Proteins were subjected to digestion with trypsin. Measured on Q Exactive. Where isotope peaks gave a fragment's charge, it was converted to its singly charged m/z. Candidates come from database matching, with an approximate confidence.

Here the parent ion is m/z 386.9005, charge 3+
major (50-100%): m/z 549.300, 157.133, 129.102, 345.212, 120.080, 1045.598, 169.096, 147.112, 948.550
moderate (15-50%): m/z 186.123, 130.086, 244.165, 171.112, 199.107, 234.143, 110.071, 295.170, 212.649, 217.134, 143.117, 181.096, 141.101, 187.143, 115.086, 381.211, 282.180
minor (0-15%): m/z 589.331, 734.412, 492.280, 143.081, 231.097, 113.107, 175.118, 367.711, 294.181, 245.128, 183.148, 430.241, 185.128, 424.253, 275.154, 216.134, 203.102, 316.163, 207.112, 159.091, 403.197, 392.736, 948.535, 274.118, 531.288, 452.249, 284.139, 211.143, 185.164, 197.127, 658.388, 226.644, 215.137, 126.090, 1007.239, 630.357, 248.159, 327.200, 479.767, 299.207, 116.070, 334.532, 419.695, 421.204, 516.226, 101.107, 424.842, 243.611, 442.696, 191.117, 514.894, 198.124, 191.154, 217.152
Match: IPTLK(cam)PAFSK
Confidence: 90%
Theoretical neutral mass: 1157.6808 Da | Precursor error: -1.0 ppm | Explained intensity: 42% | Backbone bonds with an ion: 9 of 9
Peak assignments: 101.107 -> imm. K; 120.080 -> imm. F; 129.102 -> y1-H2O; 130.086 -> y1-NH3; 147.112 -> y1; 183.148 -> a2; 211.143 -> b2; 216.134 -> y2-H2O; 234.143 -> y2; 275.154 -> y5²⁺; 294.181 -> b3-H2O; 316.163 -> internal PAF; 367.711 -> y6²⁺; 381.211 -> y3; 403.197 -> internal PAFS; 424.253 -> y7²⁺; 452.249 -> y4; 531.288 -> y5-H2O; 549.300 -> y5; 734.412 -> y6; 948.550 -> y8; 1045.598 -> y9